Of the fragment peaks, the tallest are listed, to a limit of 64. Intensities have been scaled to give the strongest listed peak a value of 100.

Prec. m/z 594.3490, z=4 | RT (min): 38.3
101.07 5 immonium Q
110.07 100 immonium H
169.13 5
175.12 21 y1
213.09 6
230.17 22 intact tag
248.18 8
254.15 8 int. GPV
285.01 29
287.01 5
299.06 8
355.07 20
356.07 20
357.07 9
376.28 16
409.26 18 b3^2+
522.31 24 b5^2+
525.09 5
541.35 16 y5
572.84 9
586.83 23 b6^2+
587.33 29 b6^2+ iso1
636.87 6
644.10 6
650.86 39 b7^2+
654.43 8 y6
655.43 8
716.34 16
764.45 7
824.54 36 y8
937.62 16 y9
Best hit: [TMT6plex]-EK[TMT6plex]TPEEQHLGILGPVIR
Confidence in the match: 99%
Molecular formula: C101[13C]8H182N26[15N]2O30 | Mass error: -4.9 ppm | Intensity explained: 67% | Cleavages seen: 9 of 16 | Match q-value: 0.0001 | Protein match: ferroxidase (cp, Q7ZU12) | Position in protein: 439-455 | Observed mass: 2373.367 Da | Order taken from the database: E1-T3, P4-E5, G10-I11, G13-I16

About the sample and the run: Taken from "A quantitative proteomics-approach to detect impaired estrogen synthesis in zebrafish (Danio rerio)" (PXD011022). The sample was sourced from Danio rerio. Sample conditions: material: liver; time: 21 days exposure. The digestion used trypsin. Analysis was carried out on Q Exactive.